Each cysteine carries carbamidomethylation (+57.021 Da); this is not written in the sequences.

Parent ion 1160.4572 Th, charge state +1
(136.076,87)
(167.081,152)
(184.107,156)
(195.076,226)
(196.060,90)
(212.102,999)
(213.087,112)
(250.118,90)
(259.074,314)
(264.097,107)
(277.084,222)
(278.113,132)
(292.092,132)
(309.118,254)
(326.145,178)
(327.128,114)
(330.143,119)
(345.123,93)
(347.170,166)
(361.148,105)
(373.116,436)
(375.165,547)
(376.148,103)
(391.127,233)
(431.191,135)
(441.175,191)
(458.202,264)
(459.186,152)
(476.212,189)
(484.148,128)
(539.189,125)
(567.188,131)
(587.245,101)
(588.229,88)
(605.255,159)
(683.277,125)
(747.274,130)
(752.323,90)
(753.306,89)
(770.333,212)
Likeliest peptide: EM(+15.99)NPNYTEF [probable]
Modified residues: oxidation on M2; Theoretical neutral mass: 1159.4492 Da; Intensity explained: 17%; Backbone bonds with an ion: 2 of 8; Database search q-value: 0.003; Precursor neutral mass: 1159.450 Da; Order not fixed by the main ion series: E1-M2, P4-F9
Assigned peaks: 136.076 imm. Y, 213.087 b2-CH4SO, 277.084 b2, 327.128 b3-CH4SO, 391.127 b3, 747.274 b6-H2O, 752.323 y6-H2O, 753.306 y6-NH3, 770.333 y6

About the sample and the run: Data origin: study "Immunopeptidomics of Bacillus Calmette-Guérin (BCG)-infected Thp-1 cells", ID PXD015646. Prep note: protease digestion skipped. MS instrument: Orbitrap Fusion Lumos.